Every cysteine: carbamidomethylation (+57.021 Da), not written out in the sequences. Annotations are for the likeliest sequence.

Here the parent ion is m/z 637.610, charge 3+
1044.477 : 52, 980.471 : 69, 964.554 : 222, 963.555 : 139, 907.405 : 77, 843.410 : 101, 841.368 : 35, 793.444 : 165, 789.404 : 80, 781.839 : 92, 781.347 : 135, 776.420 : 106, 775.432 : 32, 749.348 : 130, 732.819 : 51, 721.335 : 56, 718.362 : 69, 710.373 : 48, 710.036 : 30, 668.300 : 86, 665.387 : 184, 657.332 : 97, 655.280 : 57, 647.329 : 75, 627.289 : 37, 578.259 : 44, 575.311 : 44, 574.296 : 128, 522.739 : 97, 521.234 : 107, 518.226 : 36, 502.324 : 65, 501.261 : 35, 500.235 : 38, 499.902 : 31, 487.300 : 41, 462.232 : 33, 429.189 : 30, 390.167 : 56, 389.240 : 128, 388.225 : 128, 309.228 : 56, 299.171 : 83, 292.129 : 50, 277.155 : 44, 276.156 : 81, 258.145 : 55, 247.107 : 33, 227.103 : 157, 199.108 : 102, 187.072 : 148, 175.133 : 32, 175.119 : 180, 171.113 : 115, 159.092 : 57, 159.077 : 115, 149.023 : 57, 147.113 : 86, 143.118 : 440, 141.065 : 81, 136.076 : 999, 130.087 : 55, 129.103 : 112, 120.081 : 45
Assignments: {"y1 +R": 175.119, "y5": 574.296, "y6 +M[Oxidation]": 721.335, "y7 +W": 907.405, "y8 +H": 1044.477, "y8++": 522.739, "y10++ +YQ": 668.300, "y11++ +E": 732.819, "y12++ +P": 781.347, "y12+++": 521.234, "b2 +GE": 187.072, "y6-CH4SO": 657.332, "y7-CH4SO": 843.410, "y8-CH4SO": 980.471, "y9-NH3++": 578.259, "y12-CH4SO++": 749.348, "a2": 159.077, "internal EYP": 390.167, "internal YQH": 429.189, "internal PEYQ": 518.226, "internal PEYQH": 655.280, "internal PEYQHW": 841.368, "Imm-Y": 136.076, "Imm-W": 159.092}
Sequences that fit:
1) GEYPEYQHWM[Oxidation]GLNDR: very high, 99%
Theoretical neutral mass: 1909.8053 Da
Cleavages seen: 9 of 14
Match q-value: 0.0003
Taxon: Bos taurus
Order not shown by the fragments: G1-E2, Y6-Q7, G11-D14

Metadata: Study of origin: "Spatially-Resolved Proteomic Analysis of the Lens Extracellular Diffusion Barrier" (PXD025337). The sample was obtained from Bos taurus. Recorded for this sample: material: lens cortex (laser capture microdissected). The proteins had been digested by trypsin. Data were collected with HCD fragmentation on Q Exactive Plus.